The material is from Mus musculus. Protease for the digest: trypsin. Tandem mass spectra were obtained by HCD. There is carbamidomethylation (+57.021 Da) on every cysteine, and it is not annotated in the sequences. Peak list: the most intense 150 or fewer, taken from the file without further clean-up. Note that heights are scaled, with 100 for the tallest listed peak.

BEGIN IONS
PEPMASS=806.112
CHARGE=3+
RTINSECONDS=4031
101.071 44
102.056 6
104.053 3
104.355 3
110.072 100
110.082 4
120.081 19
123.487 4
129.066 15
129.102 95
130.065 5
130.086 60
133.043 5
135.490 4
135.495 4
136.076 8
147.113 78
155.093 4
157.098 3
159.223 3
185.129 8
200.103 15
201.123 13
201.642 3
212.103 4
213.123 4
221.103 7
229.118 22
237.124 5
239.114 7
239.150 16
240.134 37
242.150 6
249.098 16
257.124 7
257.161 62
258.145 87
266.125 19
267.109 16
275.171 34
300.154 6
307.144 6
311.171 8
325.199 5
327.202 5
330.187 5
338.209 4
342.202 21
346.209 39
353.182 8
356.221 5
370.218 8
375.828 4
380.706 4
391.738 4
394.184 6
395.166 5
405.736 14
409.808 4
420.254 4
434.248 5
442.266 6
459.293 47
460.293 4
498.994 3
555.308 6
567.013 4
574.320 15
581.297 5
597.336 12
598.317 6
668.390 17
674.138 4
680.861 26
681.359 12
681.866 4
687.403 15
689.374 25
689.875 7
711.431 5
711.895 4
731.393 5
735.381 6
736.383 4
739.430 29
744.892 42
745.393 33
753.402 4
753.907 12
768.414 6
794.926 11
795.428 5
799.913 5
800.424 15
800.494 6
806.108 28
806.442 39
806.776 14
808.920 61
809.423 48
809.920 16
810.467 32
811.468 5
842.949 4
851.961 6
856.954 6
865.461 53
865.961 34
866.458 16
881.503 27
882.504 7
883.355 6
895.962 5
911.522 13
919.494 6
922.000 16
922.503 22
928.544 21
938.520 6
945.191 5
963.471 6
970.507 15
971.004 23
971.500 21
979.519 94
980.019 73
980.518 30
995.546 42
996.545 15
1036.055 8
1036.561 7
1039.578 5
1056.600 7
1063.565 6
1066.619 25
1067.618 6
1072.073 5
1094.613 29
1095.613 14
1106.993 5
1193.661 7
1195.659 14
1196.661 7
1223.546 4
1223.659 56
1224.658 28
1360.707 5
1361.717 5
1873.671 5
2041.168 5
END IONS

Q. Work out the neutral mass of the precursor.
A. Neutral mass = 3 × (m/z − 1.00728) = 2415.314 Da.

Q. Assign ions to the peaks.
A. y1 (147.113), y2 (275.171), y3 (346.209), y4 (459.293), y5 (574.320), y6 (687.403), y7 (800.494), y8 (928.544), y9 (1056.600), y10 (1193.661), y10^2 (597.336), y14^2 (768.414), b3 (325.199), b5 (555.308), b6 (668.390), b7 (739.430), b7^2 (370.218), b8 (810.467), b8^2 (405.736), b9 (881.503), b10 (938.520), b11 (995.546), b12 (1094.613), b13 (1223.659), b14 (1360.707), b14^2 (680.861), b15^2 (744.892), b16^2 (808.920), b17^2 (865.461), b18^2 (922.000), b19^2 (979.519), b20^2 (1036.055), y1-H2O (129.102), y1-NH3 (130.086), y2-H2O (257.161), y2-NH3 (258.145), y4-NH3 (442.266), y7-H2O^2 (391.738), y8-NH3 (911.522), y9-NH3 (1039.578), y13-NH3^2 (731.393), y15-H2O^2 (794.926), y18-H2O^2 (922.503), b16-H2O^2 (799.913), b17-NH3^2 (856.954), b19-H2O^2 (970.507), b19-NH3^2 (971.004), a7 (711.431), a12 (1066.619), a13 (1195.659), parent^3 (806.108), int. AG (129.066), int. GV (157.098), int. LA (185.129), int. AQ (200.103), int. VE-CO (201.123), int. VE (229.118), int. EH-CO (239.114), int. QL (242.150), int. EH-H2O (249.098), int. QQ (257.124), int. HQ (266.125), int. EH (267.109), int. DLA (300.154), int. LAAA (327.202), int. LLD (342.202), int. HQQ (394.184), int. EHQ (395.166), Imm-Q (101.071), Imm-E (102.056), Imm-M (104.053), Imm-H (110.072), y4 iso1 (460.293), b14^2 iso1 (681.359), b14^2 iso2 (681.866), b15^2 iso1 (745.393), y15-H2O^2 iso1 (795.428), parent^3 iso1 (806.442), parent^3 iso2 (806.776), b16^2 iso1 (809.423), b16^2 iso2 (809.920), b8 iso1 (811.468), b17^2 iso1 (865.961), b17^2 iso2 (866.458), b9 iso1 (882.504), b19-NH3^2 iso1 (971.500), b19^2 iso1 (980.019), b19^2 iso2 (980.518), b11 iso1 (996.545), b20^2 iso1 (1036.561), a12 iso1 (1067.618), b12 iso1 (1095.613), a13 iso1 (1196.661), b13 iso1 (1224.658), b14 iso1 (1361.717)

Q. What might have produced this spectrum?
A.
- APRMVLAAAGGVEHQQLLDLAQK [0.99]

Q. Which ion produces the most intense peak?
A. The signal at m/z 110.072 is annotated Imm-H: the immonium ion of histidine.

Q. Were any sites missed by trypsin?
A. Yes, 1; the enzyme did not cut after R3.

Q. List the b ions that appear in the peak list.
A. b3, b5, b6, b7, b8, b9, b10, b11, b12, b13, b14, b15, b16, b17, b18, b19 and b20.

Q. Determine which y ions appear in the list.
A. y1, y2, y3, y4, y5, y6, y7, y8, y9, y10 and y14.